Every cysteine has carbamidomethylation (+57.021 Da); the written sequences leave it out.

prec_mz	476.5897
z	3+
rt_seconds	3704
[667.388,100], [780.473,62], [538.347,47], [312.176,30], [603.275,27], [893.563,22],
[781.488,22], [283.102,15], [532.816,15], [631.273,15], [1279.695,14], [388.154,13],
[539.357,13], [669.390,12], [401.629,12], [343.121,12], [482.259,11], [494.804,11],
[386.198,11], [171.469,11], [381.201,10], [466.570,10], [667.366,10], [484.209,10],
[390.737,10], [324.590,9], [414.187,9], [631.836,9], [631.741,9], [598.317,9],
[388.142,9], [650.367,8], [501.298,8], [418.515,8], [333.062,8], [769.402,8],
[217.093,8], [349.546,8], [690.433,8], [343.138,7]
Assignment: FSEGNILELLHR (prob. 0.99)
Molecular formula: C64H102N18O19
Monoisotopic mass: 1426.7569 Da
Precursor error: -6.7 ppm
Bonds covered: 6 of 11
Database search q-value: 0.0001
Stretches of unproven order: F1-E3, G4-N5, H11-R12
Fragment matches:
- 312.176: y2
- 538.347: y4
- 667.388: y5
- 780.473: y6
- 390.737: y6 2+
- 893.563: y7
- 532.816: y9 2+
- 650.367: y5-NH3
- 631.836: y11-H2O 2+
- 631.273: b6-NH3

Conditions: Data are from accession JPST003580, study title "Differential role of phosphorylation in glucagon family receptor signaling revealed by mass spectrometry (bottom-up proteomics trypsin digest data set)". The origin of the sample is Homo sapiens. Recorded for this sample: strain: FreeStyle 293-F; material: cells; treatment: biotinylated GCGR antagonist; dose: 1 µM; time: 10 min. The peptides come from proteins digested with trypsin.